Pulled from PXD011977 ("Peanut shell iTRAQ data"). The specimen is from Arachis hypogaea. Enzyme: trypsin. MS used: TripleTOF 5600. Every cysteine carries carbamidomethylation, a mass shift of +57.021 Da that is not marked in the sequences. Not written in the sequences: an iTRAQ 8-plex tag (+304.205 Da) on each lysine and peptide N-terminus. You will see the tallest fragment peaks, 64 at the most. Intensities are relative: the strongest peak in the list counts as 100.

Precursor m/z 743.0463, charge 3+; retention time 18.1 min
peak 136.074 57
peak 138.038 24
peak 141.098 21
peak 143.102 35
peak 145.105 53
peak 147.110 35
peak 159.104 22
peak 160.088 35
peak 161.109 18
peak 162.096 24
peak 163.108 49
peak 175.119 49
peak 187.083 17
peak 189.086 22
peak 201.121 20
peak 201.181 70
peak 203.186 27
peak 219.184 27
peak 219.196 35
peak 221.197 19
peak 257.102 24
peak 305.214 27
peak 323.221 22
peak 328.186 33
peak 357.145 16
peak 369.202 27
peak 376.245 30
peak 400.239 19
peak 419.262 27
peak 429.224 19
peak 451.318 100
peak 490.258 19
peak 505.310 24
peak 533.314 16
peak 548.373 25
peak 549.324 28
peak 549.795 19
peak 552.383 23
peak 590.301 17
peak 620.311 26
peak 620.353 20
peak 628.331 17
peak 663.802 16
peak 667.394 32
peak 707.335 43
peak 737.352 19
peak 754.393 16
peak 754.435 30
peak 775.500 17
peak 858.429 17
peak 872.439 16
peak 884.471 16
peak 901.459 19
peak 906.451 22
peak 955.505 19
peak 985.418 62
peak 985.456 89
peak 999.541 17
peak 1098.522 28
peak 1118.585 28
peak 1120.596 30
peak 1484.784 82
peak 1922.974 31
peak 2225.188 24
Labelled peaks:
136.074	Imm-Y
305.214	tag ion
369.202	y(4)-NH3²⁺
376.245	b(1)
451.318	y(1)
620.311	b(3)
667.394	y(3)
737.352	prec-NH3³⁺
754.435	y(4)
884.471	y(5)-NH3
985.456	b(6)
1098.522	b(7)
ID: AEDSYDINNFSDTK [almost certain, 99%]
Molecular formula: C82[13C]14H147N23[15N]2O35
Theoretical neutral mass: 2226.0902 Da
Error: +12.1 ppm
Explained intensity: 25%
Observed mass: 2226.117 Da